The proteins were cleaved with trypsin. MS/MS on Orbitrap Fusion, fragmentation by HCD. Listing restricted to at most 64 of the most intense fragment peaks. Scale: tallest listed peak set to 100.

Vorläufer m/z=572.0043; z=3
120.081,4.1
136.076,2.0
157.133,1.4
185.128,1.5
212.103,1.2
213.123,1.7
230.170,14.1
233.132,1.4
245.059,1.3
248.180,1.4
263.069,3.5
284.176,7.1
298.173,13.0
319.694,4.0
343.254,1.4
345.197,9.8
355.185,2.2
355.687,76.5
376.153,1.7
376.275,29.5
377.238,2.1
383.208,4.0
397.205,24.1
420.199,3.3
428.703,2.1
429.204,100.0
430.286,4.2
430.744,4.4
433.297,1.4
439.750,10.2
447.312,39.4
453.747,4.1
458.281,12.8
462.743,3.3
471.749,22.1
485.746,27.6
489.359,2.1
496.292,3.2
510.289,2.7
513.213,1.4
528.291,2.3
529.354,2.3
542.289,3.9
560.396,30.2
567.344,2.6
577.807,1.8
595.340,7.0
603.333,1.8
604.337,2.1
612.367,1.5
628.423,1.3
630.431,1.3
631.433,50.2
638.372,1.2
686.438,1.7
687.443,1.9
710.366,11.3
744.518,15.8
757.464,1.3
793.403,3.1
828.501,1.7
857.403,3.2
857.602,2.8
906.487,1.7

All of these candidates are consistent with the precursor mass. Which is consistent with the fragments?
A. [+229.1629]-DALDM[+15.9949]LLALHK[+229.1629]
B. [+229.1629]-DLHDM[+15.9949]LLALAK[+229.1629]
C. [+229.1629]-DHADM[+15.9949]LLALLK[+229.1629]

B, that is, [+229.1629]-DLHDM[+15.9949]LLALAK[+229.1629]. The counts of b and y ions that match are 2 for A, 17 for B and 3 for C.

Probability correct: 99%
Assignments:
157.133 int(LA-CO)
185.128 int(LA)
230.170 intact tag
263.069 int(DM[+15.9949])
298.173 b3++
345.197 b1
355.687 b4++
376.153 int(DM[+15.9949]L)
376.275 y1
420.199 b5-H2O++
429.204 b5++
430.286 a2
447.312 y2
458.281 b2
485.746 b6++
513.213 int(LHDM[+15.9949])
542.289 b7++
560.396 y3
567.344 a3
577.807 b8++
595.340 b3
631.433 y4
710.366 b4
744.518 y5
793.403 b5-CH4SO
857.403 b5
857.602 y6
906.487 b6-CH4SO